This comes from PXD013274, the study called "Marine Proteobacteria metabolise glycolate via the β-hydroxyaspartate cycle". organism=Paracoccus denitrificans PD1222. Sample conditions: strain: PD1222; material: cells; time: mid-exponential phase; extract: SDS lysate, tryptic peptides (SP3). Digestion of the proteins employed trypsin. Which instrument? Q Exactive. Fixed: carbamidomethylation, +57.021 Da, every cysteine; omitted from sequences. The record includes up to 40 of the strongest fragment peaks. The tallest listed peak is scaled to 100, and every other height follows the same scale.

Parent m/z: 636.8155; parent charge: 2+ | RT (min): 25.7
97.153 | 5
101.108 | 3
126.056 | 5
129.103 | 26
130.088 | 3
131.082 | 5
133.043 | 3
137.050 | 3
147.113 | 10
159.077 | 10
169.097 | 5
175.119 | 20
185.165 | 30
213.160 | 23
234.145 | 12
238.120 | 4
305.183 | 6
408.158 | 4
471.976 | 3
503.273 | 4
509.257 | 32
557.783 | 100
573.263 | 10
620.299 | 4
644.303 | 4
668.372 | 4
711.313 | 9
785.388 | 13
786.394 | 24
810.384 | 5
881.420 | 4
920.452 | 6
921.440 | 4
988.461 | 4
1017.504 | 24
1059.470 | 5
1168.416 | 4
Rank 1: GTPPAGDCIVASK
Reliability: 99%
Modified residues: only the fixed ones
Chemical formula: C53H89N15O19S
Calculated mass: 1271.6180 Da
Error: -1.2 ppm
Matched intensity: 69%
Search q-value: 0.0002
From protein: 1-acyl-sn-glycerol-3-phosphate acyltransferase (Pden_2015, A1B3L3)
Position in protein: 73-85
Measured neutral mass: 1271.616 Da
Identified fragments:
ion	m/z
imm. K	101.108
y1-H2O	129.103
y1-NH3	130.088
a2	131.082
imm. C(cam)	133.043
y1	147.113
b2	159.077
internal PA	169.097
internal IV-CO	185.165
internal IV	213.160
y2	234.145
b3-H2O	238.120
y3	305.183
y10 2+	509.257
y11 2+	557.783
y9	920.452
y10	1017.504